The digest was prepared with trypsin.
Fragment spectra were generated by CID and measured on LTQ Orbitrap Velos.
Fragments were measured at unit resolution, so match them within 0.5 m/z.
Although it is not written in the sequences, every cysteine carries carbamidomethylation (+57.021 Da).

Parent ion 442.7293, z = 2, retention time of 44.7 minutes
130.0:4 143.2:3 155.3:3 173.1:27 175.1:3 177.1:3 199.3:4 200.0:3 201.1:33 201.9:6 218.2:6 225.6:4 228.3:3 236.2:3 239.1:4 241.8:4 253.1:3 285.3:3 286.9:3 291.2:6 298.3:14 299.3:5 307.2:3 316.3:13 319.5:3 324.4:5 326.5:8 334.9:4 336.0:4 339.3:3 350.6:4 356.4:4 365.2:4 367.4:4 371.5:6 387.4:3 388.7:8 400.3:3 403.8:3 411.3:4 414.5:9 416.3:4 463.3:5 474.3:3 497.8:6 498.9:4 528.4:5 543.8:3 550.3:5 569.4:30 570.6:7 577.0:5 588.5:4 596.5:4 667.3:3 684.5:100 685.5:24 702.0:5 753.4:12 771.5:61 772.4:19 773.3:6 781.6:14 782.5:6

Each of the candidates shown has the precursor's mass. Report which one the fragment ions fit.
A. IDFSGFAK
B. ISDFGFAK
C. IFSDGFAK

It is B, ISDFGFAK.

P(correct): 99%
Peak assignments:
173.1  a2+
201.1  b2+
218.2  y2+
298.3  b3-H2O+
316.3  b3+
365.2  y3+
463.3  b4+
569.4  y5+
684.5  y6+
685.5  y6+ isotope
753.4  y7-H2O+
771.5  y7+
772.4  y7+ isotope